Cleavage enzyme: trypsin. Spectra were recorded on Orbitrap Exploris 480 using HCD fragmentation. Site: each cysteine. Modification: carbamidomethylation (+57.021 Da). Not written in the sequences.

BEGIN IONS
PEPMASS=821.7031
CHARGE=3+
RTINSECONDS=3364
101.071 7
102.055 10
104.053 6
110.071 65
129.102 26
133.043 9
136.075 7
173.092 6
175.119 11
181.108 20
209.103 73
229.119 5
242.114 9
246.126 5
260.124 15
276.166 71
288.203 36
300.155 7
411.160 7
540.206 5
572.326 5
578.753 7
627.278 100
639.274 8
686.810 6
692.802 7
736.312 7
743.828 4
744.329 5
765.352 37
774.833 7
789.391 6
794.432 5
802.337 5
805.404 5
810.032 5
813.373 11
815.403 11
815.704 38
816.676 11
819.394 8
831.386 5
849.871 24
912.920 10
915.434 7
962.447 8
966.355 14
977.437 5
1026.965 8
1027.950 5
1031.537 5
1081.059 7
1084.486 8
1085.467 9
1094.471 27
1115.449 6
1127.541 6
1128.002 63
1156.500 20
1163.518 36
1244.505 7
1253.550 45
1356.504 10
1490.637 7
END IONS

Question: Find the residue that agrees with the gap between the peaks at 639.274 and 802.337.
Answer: The interval measures 163.063 and matches tyrosine (Y), residue mass 163.063.

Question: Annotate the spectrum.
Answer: y1 +R at 175.12 | y2 +T at 276.17 | y6 at 765.35 | y8 +PN[Deamidated] at 977.44 | y13++ at 774.83 | y14++ +L at 831.39 | y15++ +Y at 912.92 | y16++ +V at 962.45 | y17++ +E at 1026.97 | y18++ +D at 1084.49 | y19++ +S at 1128.00 | y20++ +A at 1163.52 | b2 +HA at 209.10 | b4 +SD at 411.16 | b5 +E at 540.21 | b6 +V at 639.27 | b7 +Y at 802.34 | b8 +L at 915.43 | b12++ at 686.81 | b13++ +N at 743.83 | b15++ +PN[Deamidated] at 849.87 | b19++ at 1094.47 | b18-H2O++ at 1027.95 | b19-H2O++ at 1085.47 | a2 at 181.11 | precursor-H2O+++ at 815.70 | int EV at 229.12 | int LGE at 300.16 | immonium E at 102.06 | immonium H at 110.07 | immonium Y at 136.08 | b13++ isotope at 744.33

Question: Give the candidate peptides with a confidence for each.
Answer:
#1 HASDEVYLGERDNPN[Deamidated]WTSDTR (prob. 0.98)

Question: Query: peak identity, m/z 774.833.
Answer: The ion y13++ accounts for m/z 774.833: the last 13 residues (GERDNPNWTSDTR), charge 2+.

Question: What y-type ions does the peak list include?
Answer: y1, y2, y6, y8, y13, y14, y15, y16, y17, y18, y19 and y20.

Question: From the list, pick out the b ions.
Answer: b2, b4, b5, b6, b7, b8, b12, b13, b15 and b19.